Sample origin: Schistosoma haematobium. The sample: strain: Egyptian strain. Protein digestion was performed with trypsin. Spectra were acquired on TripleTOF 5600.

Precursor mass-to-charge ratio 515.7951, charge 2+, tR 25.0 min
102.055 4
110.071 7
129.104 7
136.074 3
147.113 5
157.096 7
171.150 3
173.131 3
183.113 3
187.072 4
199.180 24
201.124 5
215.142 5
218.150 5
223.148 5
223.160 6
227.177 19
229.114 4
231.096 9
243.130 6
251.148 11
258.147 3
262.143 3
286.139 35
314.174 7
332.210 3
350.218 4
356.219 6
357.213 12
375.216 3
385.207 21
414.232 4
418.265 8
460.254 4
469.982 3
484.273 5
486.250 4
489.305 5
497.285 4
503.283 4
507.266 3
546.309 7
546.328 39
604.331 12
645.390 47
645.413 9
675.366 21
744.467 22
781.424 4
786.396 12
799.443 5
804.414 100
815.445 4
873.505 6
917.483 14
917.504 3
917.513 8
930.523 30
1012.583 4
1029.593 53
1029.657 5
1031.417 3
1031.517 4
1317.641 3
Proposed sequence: LLEATQLDK
How sure: 50%
Not ruled out: ILEATQLDK (confidence 50%)
Observed mass: 1029.576 Da
Peak identities for the leading candidate: 102.055 imm(E) | 129.104 y1-H2O+ | 147.113 y1+ | 199.180 a2+ | 227.177 b2+ | 262.143 y2+ | 314.174 internal LEA | 356.219 b3+ | 357.213 y3-H2O+ | 486.250 y4-NH3+ | 503.283 y4+ | 604.331 y5+ | 675.366 y6+ | 786.396 y7-H2O+ | 804.414 y7+ | 917.504 y8+